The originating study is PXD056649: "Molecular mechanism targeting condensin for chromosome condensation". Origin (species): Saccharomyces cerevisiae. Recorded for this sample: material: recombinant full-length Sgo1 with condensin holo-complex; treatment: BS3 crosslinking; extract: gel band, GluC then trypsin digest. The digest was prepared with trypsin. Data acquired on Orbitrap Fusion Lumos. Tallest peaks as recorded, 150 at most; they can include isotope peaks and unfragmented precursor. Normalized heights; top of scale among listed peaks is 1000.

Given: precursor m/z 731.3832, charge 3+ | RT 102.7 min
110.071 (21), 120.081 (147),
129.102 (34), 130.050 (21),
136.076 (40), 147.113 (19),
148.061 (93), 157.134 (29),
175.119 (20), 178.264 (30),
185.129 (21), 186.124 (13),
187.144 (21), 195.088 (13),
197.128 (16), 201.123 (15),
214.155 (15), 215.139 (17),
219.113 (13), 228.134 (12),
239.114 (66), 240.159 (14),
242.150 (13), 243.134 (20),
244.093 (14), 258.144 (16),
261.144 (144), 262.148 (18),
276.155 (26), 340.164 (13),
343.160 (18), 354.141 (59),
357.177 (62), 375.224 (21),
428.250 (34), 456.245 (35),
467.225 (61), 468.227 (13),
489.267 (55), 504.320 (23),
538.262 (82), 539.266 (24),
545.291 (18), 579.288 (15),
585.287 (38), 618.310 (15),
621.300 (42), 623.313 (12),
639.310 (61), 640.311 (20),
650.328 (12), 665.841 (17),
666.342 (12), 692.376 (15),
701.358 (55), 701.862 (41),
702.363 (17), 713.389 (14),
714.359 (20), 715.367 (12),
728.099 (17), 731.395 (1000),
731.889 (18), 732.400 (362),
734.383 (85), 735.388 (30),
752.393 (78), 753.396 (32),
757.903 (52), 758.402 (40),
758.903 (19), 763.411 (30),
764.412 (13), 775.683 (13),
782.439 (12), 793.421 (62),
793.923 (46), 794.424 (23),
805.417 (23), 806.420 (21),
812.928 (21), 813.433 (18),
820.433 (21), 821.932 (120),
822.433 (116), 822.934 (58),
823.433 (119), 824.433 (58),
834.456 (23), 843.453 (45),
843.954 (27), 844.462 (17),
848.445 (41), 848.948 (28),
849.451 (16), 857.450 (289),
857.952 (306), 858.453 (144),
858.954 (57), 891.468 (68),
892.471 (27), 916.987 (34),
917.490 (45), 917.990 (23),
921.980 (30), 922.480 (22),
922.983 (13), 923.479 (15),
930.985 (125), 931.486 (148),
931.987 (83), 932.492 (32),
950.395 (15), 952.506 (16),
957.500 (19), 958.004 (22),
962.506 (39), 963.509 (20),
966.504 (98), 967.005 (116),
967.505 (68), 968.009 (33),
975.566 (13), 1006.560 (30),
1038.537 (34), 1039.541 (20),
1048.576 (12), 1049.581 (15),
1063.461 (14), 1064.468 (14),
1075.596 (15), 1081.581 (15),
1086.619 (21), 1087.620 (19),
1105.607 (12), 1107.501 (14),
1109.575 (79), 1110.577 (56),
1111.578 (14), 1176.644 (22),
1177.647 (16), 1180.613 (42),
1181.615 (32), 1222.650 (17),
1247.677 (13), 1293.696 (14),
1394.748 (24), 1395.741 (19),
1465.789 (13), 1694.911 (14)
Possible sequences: {"THDLATIAPTTAHALAGAFALE": "near certain, 99%"}
Chemical formula: C98H154N26O31
Monoisotopic mass: 2191.1273 Da
Explained intensity: 55%
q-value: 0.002
From protein: Pyruvate carboxylase 2 (PYC2, P32327)
Location: 579-600
Protein's organism: Saccharomyces cerevisiae
Neutral mass: 2191.128 Da
Cleavage: one end was not made by the enzyme
Residues whose order the peaks leave open: T1-H2, P9-H13
Fragment assignments: H immonium (110.071), F immonium (120.081), y1-18 (130.050), y1 (148.061), internal LA-28 (157.134), internal LA (185.129), internal TI-28 (187.144), internal TI-18 (197.128), internal TI (215.139), internal AF (219.113), b2 (239.114), internal LAG (242.150), y2-18 (243.134), y2 (261.144), y2 iso1 (262.148), b3 (354.141), b4 (467.225), b4 iso1 (468.227), b5 (538.262), b5 iso1 (539.266), internal PTTAHA (579.288), b6-18 (621.300), b6 (639.310), b6 iso1 (640.311), b13^2 (665.841), b13^2 iso1 (666.342), b14^2 (701.358), b14^2 iso1 (701.862), b14^2 iso2 (702.363), b7-18 (734.383), b7-18 iso1 (735.388), b7 (752.393), b7 iso1 (753.396), b15^2 (757.903), b15^2 iso1 (758.402), b15^2 iso2 (758.903), b16^2 (793.421), b16^2 iso1 (793.923), b16^2 iso2 (794.424), b8-18 (805.417), b8-18 iso1 (806.420), b17-18^2 (812.928), b17-18^2 iso1 (813.433), b17^2 (821.932), b17^2 iso1 (822.433), b17^2 iso2 (822.934), b8 (823.433), b8 iso1 (824.433), b18-18^2 (848.445), b18-18^2 iso1 (848.948), b18-18^2 iso2 (849.451), b18^2 (857.450), b18^2 iso1 (857.952), b18^2 iso2 (858.453), b18^2 iso3 (858.954), b19-18^2 (921.980), b19-18^2 iso1 (922.480), b19-18^2 iso2 (922.983), b19-18^2 iso3 (923.479), b19^2 (930.985), b19^2 iso1 (931.486), b19^2 iso2 (931.987), b19^2 iso3 (932.492), b20-18^2 (957.500), b20-18^2 iso1 (958.004), b20^2 (966.504), b20^2 iso1 (967.005), b20^2 iso2 (967.505), b20^2 iso3 (968.009)